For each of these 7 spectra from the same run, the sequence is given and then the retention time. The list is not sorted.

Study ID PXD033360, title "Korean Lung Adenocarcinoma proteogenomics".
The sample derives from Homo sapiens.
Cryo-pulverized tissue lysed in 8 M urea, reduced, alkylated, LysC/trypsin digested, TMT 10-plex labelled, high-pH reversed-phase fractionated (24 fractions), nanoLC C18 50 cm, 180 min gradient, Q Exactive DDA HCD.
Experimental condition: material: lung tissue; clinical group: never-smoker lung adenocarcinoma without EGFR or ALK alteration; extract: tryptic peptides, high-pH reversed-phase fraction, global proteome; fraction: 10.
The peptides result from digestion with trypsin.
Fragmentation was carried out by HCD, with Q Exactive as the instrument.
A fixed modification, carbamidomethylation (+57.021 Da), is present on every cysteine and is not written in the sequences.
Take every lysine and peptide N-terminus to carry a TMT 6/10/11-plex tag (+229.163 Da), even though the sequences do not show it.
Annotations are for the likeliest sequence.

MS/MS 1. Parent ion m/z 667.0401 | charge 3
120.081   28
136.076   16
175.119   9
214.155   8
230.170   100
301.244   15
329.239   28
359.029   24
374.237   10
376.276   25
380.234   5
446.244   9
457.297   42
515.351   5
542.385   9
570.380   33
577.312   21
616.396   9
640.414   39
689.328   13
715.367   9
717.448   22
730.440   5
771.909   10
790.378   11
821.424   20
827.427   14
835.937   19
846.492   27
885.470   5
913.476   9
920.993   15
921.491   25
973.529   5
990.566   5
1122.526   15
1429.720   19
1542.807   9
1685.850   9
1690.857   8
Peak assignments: 120.081 is imm(F), 136.076 is imm(Y), 230.170 is tag ion, 301.244 is a1, 329.239 is b1, 374.237 is y4^2, 376.276 is y1, 457.297 is b2, 515.351 is y2-NH3, 542.385 is a3, 570.380 is b3, 577.312 is y7^2, 616.396 is y3-NH3, 715.367 is y9^2, 717.448 is b4, 730.440 is y4-NH3, 771.909 is y10^2, 827.427 is y11-NH3^2, 835.937 is y11^2, 846.492 is b5, 973.529 is y6-NH3, 1429.720 is y9, 1542.807 is y10
Top hit: VQIFEYNENTRK 99%
Recorded at 131.8 min

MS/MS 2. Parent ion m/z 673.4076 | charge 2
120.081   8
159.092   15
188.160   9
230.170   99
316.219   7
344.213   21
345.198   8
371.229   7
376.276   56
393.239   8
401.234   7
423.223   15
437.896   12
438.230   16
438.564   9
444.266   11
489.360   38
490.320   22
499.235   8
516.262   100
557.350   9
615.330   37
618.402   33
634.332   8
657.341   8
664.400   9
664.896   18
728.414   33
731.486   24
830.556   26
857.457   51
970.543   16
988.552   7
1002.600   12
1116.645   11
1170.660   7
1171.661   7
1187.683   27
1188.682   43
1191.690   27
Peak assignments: 230.170 is tag ion, 316.219 is a1, 344.213 is b1, 376.276 is y1, 401.234 is b2, 489.360 is y2, 499.235 is b3-NH3, 516.262 is b3, 615.330 is b4, 618.402 is y3, 664.400 is prec-H2O^2, 664.896 is prec-NH3^2, 728.414 is b5, 731.486 is y4, 830.556 is y5, 857.457 is b6, 970.543 is b7, 1002.600 is y7
Top hit: NGDVIELK 99%
Recorded at 134.1 min

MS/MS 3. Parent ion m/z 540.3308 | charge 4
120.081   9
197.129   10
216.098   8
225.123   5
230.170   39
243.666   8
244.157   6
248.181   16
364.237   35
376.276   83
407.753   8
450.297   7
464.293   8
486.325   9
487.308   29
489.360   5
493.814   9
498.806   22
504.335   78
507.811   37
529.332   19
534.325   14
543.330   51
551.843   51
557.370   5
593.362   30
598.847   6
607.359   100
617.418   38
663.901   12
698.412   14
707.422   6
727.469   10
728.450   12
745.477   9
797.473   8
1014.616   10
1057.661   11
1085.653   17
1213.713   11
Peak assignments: 216.098 is int(SQ), 230.170 is tag ion, 244.157 is y2-NH3^2, 364.237 is b4^2, 376.276 is y1, 407.753 is b5^2, 464.293 is b6^2, 486.325 is y2-H2O, 487.308 is y2-NH3, 498.806 is b7-H2O^2, 504.335 is y2, 507.811 is b7^2, 534.325 is b8-H2O^2, 543.330 is b8^2, 598.847 is b9-NH3^2, 607.359 is b9^2, 617.418 is y3, 663.901 is b10^2, 698.412 is b11-H2O^2, 707.422 is b11^2, 727.469 is b4, 728.450 is y4-NH3, 745.477 is y4, 797.473 is b5-NH3, 1014.616 is b7, 1057.661 is a8, 1085.653 is b8, 1213.713 is b9
Top hit: IRIDSLSAQLSQLQK 99%
Recorded at 158.1 min

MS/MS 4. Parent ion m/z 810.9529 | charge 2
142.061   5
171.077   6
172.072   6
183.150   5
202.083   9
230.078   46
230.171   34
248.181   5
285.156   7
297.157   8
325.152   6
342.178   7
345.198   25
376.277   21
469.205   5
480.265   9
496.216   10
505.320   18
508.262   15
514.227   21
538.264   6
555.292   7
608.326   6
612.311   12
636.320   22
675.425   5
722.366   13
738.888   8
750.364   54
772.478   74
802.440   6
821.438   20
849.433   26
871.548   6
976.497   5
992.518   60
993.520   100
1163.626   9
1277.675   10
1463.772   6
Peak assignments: 230.171 is tag ion, 342.178 is int(QNV), 345.198 is b1, 376.277 is y1, 480.265 is a2, 505.320 is y2, 508.262 is b2, 608.326 is a3, 636.320 is b3, 675.425 is y4, 722.366 is a4, 750.364 is b4, 772.478 is y5, 802.440 is prec-NH3^2, 821.438 is a5, 849.433 is b5, 871.548 is y6
Top hit: DYQNVPGIEK 99%
Recorded at 130.6 min

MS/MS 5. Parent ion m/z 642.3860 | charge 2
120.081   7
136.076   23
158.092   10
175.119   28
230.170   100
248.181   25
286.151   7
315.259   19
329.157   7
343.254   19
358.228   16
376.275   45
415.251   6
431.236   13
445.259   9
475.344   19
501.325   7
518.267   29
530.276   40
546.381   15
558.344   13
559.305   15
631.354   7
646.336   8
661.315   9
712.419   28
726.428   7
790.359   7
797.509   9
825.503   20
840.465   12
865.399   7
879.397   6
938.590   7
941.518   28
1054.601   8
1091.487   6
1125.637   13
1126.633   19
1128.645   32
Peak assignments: 158.092 is y1-NH3, 175.119 is y1, 230.170 is tag ion, 315.259 is a1, 329.157 is y3-NH3, 343.254 is b1, 501.325 is b3, 558.344 is b4, 712.419 is b6, 726.428 is y7, 797.509 is a7, 825.503 is b7, 840.465 is y9, 938.590 is b8, 941.518 is y10
Top hit: ITGGPGLINGR 99%
Recorded at 126.5 min

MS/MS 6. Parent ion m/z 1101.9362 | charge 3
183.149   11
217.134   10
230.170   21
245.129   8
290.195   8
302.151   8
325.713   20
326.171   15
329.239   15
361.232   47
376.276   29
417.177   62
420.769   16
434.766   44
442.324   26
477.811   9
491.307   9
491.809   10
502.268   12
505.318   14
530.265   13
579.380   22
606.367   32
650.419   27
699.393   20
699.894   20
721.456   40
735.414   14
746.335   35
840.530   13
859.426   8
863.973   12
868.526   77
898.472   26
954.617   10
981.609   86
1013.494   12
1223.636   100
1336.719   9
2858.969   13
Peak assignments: 217.134 is int(PF-CO), 230.170 is tag ion, 245.129 is int(PF), 290.195 is b3^2, 302.151 is int(PFG), 325.713 is b4^2, 326.171 is int(PLD), 329.239 is b1, 361.232 is b5^2, 376.276 is y1, 417.177 is int(PFGD), 434.766 is b6^2, 442.324 is b2, 491.307 is b7^2, 491.809 is b7^2 M+1, 505.318 is y2, 530.265 is int(PFGDI), 579.380 is b3, 606.367 is y3, 650.419 is b4, 699.393 is b11^2, 699.894 is b11^2 M+1, 721.456 is b5, 735.414 is y4, 840.530 is a6, 863.973 is b14^2, 868.526 is b6, 898.472 is y5, 981.609 is b7, 1013.494 is y6, 1223.636 is y8, 1336.719 is y9
Top hit: VLHAAFIPFGDITDIQIPLDYETEK 99%
Recorded at 178.2 min

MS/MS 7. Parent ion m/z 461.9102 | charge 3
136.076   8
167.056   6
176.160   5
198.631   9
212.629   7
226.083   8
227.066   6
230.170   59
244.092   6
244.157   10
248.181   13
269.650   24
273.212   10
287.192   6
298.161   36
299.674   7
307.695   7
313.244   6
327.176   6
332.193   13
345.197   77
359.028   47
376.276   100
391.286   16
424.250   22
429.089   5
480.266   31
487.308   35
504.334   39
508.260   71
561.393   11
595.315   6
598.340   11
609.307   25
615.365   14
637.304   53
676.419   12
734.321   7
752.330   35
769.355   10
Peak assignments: 136.076 is imm(Y), 230.170 is tag ion, 244.092 is int(DQ), 244.157 is y2-NH3^2, 345.197 is b1, 376.276 is y1, 480.266 is a2, 487.308 is y2-NH3, 504.334 is y2, 508.260 is b2, 609.307 is a3, 615.365 is y3-NH3, 637.304 is b3, 734.321 is b4-H2O, 752.330 is b4
Top hit: DYEDQQK 98%
Recorded at 92.9 min